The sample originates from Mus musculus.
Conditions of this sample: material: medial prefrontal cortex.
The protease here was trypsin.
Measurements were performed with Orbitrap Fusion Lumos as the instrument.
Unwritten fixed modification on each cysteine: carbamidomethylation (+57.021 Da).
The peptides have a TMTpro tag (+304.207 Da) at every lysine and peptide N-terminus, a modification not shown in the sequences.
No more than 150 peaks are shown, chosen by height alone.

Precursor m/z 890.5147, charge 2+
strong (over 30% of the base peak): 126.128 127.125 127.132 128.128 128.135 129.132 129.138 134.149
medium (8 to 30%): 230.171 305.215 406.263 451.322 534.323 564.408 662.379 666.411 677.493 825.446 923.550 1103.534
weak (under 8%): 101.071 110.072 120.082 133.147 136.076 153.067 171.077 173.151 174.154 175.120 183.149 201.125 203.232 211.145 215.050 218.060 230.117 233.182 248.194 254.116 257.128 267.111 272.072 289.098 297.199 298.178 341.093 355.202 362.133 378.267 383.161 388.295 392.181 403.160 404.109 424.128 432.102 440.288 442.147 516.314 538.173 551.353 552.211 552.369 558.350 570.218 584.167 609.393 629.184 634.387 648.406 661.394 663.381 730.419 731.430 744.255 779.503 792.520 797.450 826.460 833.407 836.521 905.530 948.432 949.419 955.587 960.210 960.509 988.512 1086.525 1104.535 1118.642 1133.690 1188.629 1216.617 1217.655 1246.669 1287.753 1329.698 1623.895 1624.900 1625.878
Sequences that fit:
1) TQQYYDILK [99%]
Calculated monoisotopic mass: 1779.0064 Da
Precursor error: +4.8 ppm
Backbone bonds with an ion: 8 of 8
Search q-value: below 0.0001
Protein: Medium-chain acyl-CoA ligase ACSF2, mitochondrial (Acsf2, Q8VCW8)
Residues: 183-191
Protein's organism: Mus musculus
Order not fixed by the main ion series: none
Assigned peaks: [(451.322, "y1 +K"), (564.408, "y2 +L"), (677.493, "y3 +I"), (792.520, "y4 +D"), (955.587, "y5 +Y"), (1118.642, "y6 +Y"), (406.263, "b1 +T"), (534.323, "b2 +Q"), (662.379, "b3 +Q"), (825.446, "b4 +Y"), (988.512, "b5 +Y"), (1103.534, "b6 +D"), (1216.617, "b7 +I"), (1329.698, "b8 +L"), (516.314, "b2-H2O"), (1086.525, "b6-NH3"), (378.267, "a1"), (634.387, "a3"), (797.450, "a4"), (960.509, "a5"), (1188.629, "a7"), (257.128, "int QQ"), (392.181, "int YDI"), (570.218, "int QYYD"), (101.071, "immonium Q"), (136.076, "immonium Y"), (305.215, "cleaved tag"), (126.128, "reporter"), (127.125, "reporter"), (127.132, "reporter"), (128.128, "reporter"), (128.135, "reporter"), (129.132, "reporter"), (129.138, "reporter"), (133.147, "reporter"), (134.149, "reporter"), (663.381, "b3 isotope"), (1104.535, "b6 isotope")]